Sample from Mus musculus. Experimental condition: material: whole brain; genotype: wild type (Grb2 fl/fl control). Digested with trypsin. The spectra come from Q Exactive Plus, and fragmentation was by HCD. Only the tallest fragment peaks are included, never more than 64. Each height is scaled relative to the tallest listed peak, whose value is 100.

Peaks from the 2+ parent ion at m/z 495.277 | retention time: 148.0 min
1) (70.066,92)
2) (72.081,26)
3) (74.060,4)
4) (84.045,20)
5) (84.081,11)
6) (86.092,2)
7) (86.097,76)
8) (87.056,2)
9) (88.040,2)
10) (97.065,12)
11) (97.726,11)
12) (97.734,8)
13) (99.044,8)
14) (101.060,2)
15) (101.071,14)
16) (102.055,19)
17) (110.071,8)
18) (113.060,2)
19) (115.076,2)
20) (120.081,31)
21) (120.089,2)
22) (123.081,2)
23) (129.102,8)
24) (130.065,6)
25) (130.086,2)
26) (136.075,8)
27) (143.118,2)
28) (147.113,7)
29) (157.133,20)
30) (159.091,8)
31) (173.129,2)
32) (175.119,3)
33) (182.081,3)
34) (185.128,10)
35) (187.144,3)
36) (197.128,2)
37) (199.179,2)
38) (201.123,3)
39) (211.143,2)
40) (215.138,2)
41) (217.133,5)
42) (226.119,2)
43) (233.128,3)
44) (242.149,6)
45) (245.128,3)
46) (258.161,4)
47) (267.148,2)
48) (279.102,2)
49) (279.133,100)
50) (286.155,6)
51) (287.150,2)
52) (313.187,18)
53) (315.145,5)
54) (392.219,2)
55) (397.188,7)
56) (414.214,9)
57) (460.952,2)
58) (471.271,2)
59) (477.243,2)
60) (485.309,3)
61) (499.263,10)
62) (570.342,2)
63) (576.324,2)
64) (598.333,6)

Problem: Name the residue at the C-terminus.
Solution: The residue is tyrosine (Y).

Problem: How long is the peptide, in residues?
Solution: Peptide length = 8 residues.

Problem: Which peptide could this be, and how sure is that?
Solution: ALQWVIPY
Assignment confidence: secure

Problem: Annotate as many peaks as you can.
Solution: immonium P (70.066), immonium V (72.081), immonium Q-NH3 (84.045), immonium L/I (86.097), immonium Q (101.071), immonium Y (136.075), a2 (157.133), immonium W (159.091), y1 (182.081), b2 (185.128), int IP (211.143), int LQ (242.149), int WV-CO (258.161), y2 (279.133), int WV (286.155), int QW-CO (287.150), b3 (313.187), int QW (315.145), y3 (392.219), int QWV (414.214), a4 (471.271), b4 (499.263), a5 (570.342), b5 (598.333)

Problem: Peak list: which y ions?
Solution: y1, y2 and y3.

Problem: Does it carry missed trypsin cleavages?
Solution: No missed cleavages.

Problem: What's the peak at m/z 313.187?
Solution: m/z 313.187 is b3: the first 3 residues (ALQ), charge 1+.

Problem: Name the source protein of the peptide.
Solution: CAAX box 1 homolog A (Human) (Rtl8b, Q9D1F0), residues 76 to 83.